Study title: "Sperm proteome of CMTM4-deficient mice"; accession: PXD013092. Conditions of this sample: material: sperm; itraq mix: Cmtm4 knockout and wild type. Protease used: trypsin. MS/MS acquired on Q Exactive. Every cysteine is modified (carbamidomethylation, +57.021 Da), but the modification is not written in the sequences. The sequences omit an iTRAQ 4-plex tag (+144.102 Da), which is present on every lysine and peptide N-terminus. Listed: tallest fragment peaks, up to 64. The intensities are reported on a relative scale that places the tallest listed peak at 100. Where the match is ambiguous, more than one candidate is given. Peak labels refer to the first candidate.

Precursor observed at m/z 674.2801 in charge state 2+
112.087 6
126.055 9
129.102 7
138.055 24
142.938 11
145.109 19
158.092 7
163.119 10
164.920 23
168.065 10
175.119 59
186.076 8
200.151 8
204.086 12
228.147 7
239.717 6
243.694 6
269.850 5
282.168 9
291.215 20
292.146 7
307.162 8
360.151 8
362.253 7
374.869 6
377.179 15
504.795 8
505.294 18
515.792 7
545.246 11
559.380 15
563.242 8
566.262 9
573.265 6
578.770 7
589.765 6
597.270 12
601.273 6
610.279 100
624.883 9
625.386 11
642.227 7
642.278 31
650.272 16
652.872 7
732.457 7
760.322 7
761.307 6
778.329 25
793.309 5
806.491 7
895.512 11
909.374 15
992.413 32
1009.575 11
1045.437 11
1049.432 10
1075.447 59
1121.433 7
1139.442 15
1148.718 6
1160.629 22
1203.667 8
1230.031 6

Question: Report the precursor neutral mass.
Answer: 1346.546 Da, where the mass equals 2 times (m/z − 1.00728).

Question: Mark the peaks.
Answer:
* 112.087 = imm R-NH3
* 145.109 = whole tag
* 158.092 = y1-NH3+
* 175.119 = y1+
* 292.146 = b1+
* 360.151 = y3-NH3+
* 377.179 = y3+
* 563.242 = y5+
* 642.278 = precursor-CH4SO++
* 650.272 = y6+
* 760.322 = y7-H2O+
* 761.307 = y7-NH3+
* 778.329 = y7+
* 909.374 = y8+
* 992.413 = y9-CH4SO+

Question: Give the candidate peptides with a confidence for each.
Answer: {"M[Oxidation]M[Oxidation]MQSGESDR": 0.85}

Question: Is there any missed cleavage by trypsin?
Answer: It has none.